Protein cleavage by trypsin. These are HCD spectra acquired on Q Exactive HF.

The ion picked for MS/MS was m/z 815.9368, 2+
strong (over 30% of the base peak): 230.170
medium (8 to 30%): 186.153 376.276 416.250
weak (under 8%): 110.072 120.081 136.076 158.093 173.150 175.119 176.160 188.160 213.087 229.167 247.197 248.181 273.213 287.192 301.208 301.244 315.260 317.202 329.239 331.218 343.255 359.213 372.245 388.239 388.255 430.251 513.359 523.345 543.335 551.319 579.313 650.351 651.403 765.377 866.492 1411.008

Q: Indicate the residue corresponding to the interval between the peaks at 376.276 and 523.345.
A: Here the gap is 147.069, a match for phenylalanine (F) with its residue mass of 147.068.

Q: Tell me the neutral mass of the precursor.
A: The expression (m/z − 1.00728) × 2 evaluates to 1629.859 Da.

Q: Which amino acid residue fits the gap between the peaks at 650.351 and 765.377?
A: The observed gap, 115.026, agrees with the residue mass of aspartate (D), 115.027.

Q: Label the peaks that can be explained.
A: {"y1": 376.276, "y2": 523.345, "y3": 651.403, "y5": 866.492, "b1": 416.250, "b2": 579.313, "b3": 650.351, "b4": 765.377, "a1": 388.255, "a2": 551.319, "Imm-F": 120.081, "Imm-Y": 136.076, "whole tag": 230.170}

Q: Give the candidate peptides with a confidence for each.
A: (tmt)-WYADNTQFK(tmt) (near certain)

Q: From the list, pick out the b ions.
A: b1, b2, b3 and b4.

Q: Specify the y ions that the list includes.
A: y1, y2, y3 and y5.

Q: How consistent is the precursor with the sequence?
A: That is an error of +2.1 ppm, since the calculated m/z is 815.9351.

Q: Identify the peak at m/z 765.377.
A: m/z 765.377 is assigned as b4, that is, the first 4 residues (WYAD), charge 1+.